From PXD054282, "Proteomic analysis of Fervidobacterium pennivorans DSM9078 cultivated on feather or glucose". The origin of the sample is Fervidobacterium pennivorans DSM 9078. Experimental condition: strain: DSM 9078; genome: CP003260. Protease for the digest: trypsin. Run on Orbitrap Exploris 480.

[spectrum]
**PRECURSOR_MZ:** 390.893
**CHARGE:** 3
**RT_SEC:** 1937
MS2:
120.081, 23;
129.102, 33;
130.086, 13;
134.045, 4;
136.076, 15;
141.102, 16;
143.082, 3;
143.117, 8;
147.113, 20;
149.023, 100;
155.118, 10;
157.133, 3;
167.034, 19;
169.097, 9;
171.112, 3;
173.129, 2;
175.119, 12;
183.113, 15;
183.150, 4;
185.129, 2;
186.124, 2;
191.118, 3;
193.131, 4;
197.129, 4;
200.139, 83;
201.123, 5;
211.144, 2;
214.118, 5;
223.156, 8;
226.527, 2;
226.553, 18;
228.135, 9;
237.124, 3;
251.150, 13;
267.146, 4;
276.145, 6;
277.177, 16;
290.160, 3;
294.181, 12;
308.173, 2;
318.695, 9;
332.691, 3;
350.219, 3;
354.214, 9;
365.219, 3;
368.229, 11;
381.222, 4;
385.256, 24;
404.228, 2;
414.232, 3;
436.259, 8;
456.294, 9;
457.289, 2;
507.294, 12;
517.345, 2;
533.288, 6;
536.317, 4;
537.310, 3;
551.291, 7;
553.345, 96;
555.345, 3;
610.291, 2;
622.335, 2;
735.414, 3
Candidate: HLGKDIAAAFK
Estimated probability: 0.99
Other possibilities: none found
Mods: none; Elemental formula: C54H87N15O14; Theoretical neutral mass: 1169.6557 Da; Matched intensity: 25%; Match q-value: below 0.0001; Protein: UPF0145 protein Ferpe_0833 (Ferpe_0833, H9UBQ6); Protein positions: 30-40; Organism: Fervidobacterium pennivorans; Precursor neutral mass: 1169.657 Da; Order not fixed by the main ion series: H1-L2, K4-D5
Interpreted peaks: 120.081 is F immonium, 129.102 is y1-H2O, 130.086 is y1-NH3, 147.113 is y1, 183.113 is y3^2, 214.118 is internal AAA, 223.156 is a2, 251.150 is b2, 267.146 is b5-H2O^2, 290.160 is b3-H2O, 294.181 is y2, 308.173 is b3, 332.691 is b6^2, 365.219 is y3, 414.232 is internal LGKD, 507.294 is y5, 533.288 is b5-H2O, 551.291 is b5, 735.414 is b7